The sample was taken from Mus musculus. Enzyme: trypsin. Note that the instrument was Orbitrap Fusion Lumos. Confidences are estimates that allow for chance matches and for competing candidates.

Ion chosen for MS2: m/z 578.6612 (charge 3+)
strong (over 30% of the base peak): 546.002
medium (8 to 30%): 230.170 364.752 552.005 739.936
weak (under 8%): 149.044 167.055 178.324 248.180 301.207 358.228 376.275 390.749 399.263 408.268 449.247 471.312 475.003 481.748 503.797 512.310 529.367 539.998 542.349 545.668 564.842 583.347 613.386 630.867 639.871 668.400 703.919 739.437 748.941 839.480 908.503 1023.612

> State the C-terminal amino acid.
K, that is, lysine.

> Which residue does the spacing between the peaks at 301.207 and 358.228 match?
A gap of 57.021 fits glycine (G), residue mass 57.021.

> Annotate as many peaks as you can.
y1	376.28
y4++	364.75
b1	301.21
b2	358.23
b3	471.31
b4	542.35
b5	613.39
b7	839.48
y5-H3PO4++	399.26
y7-H3PO4	1023.61
y7-H3PO4++	512.31
y9-H3PO4++	583.35
y11-H3PO4++	668.40
b8-H3PO4	908.50
b11-H3PO4++	630.87
parent-H3PO4+++	546.00
tag ion	230.17

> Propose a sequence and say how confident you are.
[+229.1629]-AGLAAPES[+79.9663]PVRK[+229.1629]
Match probability: 0.99

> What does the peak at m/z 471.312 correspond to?
What appears at m/z 471.312 is b3, namely the first 3 residues (AGL), charge 1+.

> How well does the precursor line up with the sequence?
Since the calculated m/z is 578.6620, the error works out to -1.4 ppm.